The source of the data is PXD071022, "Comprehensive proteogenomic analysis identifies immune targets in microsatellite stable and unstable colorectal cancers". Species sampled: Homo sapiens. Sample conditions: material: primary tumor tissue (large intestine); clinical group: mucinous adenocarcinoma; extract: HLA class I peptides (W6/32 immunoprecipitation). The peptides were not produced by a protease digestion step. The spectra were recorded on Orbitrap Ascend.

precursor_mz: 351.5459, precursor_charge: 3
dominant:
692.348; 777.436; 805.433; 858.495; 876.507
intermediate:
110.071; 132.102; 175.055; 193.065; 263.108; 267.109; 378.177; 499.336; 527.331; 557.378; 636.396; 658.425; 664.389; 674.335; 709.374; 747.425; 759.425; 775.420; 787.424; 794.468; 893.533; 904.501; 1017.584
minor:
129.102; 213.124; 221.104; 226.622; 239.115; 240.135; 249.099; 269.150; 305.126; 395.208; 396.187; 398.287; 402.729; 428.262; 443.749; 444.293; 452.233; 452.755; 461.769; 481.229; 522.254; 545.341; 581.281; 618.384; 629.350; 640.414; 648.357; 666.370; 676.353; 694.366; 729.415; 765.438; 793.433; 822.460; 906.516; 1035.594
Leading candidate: KEHTGRLVI - 99%
Precursor error: +1.9 ppm; Bonds covered: 5 of 8; Protein: Small acidic protein (SMAP, O00193); Residues: 50-58; Measured neutral mass: 1051.616 Da; Order not shown by the fragments: K1-H3, G5-R6
Peaks accounted for: [(110.07, "Imm-H"), (132.10, "y1"), (240.14, "b2-18"), (378.18, "b3-17"), (395.21, "b3"), (402.73, "b7-18^2+"), (428.26, "int. TGRL"), (452.76, "b8-17^2+"), (557.38, "y5"), (640.41, "y6-18"), (658.43, "y6"), (692.35, "b6-17"), (709.37, "b6"), (794.47, "a7"), (805.43, "b7-17"), (822.46, "b7"), (904.50, "b8-17"), (906.52, "y8-18")]